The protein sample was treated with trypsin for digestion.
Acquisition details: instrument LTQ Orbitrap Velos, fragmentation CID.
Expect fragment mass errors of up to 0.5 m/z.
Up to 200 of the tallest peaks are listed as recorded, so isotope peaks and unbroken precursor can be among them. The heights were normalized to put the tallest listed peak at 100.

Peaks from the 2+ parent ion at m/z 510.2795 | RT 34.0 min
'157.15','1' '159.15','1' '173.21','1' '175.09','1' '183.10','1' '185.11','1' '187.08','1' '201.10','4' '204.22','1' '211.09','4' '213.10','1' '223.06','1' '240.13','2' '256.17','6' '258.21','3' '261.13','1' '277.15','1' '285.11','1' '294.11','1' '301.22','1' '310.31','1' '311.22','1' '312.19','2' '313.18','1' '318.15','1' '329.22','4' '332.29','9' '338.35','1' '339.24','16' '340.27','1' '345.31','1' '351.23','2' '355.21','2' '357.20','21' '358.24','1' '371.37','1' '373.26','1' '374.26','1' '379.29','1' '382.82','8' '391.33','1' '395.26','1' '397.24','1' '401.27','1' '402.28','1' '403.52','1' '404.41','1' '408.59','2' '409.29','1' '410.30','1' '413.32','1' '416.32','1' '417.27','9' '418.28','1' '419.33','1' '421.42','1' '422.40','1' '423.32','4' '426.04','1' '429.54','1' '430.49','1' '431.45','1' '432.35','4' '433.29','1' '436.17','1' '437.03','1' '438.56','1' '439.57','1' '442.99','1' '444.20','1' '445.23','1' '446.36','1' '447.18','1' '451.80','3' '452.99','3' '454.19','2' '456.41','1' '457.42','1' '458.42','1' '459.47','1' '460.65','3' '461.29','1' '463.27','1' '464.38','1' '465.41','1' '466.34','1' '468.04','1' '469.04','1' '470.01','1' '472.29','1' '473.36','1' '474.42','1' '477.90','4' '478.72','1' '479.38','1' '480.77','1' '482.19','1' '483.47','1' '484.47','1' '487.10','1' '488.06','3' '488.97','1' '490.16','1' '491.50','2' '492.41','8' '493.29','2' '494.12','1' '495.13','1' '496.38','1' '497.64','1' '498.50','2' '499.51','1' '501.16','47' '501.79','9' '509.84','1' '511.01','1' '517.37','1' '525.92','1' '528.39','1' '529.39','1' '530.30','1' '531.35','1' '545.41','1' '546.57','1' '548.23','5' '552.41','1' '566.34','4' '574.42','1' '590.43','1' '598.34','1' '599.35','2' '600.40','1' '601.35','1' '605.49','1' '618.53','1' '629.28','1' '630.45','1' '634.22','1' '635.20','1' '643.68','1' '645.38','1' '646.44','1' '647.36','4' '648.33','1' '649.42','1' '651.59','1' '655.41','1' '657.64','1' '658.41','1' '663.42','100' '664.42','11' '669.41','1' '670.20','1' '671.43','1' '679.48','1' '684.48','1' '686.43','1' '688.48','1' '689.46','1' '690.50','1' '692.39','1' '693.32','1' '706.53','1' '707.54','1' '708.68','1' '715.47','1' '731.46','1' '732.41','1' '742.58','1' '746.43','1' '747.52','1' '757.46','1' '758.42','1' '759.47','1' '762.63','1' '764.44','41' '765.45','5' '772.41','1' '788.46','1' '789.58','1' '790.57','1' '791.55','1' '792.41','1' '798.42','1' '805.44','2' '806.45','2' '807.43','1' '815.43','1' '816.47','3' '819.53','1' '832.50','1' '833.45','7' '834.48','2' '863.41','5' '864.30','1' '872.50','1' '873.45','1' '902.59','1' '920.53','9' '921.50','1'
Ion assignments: {"566.34": "y6+", "663.42": "y7+ +P", "332.29": "y7++", "764.44": "y8+ +T", "382.82": "y8++", "863.41": "y9+ +V", "432.35": "y9++", "920.53": "y10+ +G", "256.17": "b3+ +VGV", "357.20": "b4+ +T", "816.47": "b9+", "548.23": "y6-H2O+", "339.24": "b4-H2O+", "329.22": "a4+", "501.16": "p-H2O++", "358.24": "b4+ iso1", "664.42": "y7+ iso1", "765.45": "y8+ iso1", "864.30": "y9+ iso1", "921.50": "y10+ iso1"}
Candidate: VGVTPGSAFGK [99%]
Modifications: none | Molecular formula: C46H74N12O14 | Precursor mass error: -0.3 ppm | Intensity explained: 59% | Bond coverage: 6 of 10 | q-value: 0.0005 | Order not fixed by the main ion series: G6-F9, G10-K11